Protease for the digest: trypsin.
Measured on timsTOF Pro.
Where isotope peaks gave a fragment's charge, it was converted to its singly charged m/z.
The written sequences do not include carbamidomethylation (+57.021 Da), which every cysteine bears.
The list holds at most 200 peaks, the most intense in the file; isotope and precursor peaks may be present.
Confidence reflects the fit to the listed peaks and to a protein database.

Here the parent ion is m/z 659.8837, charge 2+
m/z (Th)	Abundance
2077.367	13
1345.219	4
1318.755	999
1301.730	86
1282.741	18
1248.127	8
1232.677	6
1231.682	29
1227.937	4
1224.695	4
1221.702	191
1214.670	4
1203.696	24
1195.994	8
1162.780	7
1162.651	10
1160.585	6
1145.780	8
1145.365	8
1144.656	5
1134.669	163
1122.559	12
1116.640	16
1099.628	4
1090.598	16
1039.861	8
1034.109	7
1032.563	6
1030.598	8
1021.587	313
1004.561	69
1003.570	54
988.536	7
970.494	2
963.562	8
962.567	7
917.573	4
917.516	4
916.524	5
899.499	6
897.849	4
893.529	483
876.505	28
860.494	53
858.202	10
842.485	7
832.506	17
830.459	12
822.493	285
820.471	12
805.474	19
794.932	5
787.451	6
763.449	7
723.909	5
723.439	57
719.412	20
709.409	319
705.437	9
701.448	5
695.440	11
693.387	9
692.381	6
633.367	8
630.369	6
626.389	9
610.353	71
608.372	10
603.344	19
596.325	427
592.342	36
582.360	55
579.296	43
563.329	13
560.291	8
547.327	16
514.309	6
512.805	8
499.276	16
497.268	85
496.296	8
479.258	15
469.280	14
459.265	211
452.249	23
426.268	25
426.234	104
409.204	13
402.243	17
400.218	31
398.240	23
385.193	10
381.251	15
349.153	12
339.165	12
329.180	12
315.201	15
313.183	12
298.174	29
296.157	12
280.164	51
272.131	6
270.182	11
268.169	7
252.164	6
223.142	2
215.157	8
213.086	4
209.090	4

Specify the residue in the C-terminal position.
It is arginine (R).

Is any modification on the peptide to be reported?
None to report.

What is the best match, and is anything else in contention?
1) PSIQALIHGLNR (0.99)

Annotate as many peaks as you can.
402.243 y3
459.265 y4
596.325 y5
709.409 y6
822.493 y7
893.529 y8
1021.587 y9
1134.669 y10
1221.702 y11
298.174 b3
426.234 b4
497.268 b5
610.353 b6
723.439 b7
860.494 b8
917.516 b9
1030.598 b10
272.131 y2-NH3
579.296 y5-NH3
692.381 y6-NH3
876.505 y8-NH3
1004.561 y9-NH3
1203.696 y11-H2O
280.164 b3-H2O
409.204 b4-NH3
479.258 b5-H2O
592.342 b6-H2O
842.485 b8-H2O
899.499 b9-H2O
270.182 a3
398.240 a4
582.360 a6
695.440 a7
832.506 a8
1318.755 p
313.183 internal IQA
329.180 internal SIQ
400.218 internal SIQA
426.268 internal IQAL

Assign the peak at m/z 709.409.
It is y6 at m/z 709.409: the last 6 residues (IHGLNR), charge 1+.

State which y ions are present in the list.
y3, y4, y5, y6, y7, y8, y9, y10 and y11.

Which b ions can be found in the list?
b3, b4, b5, b6, b7, b8, b9 and b10.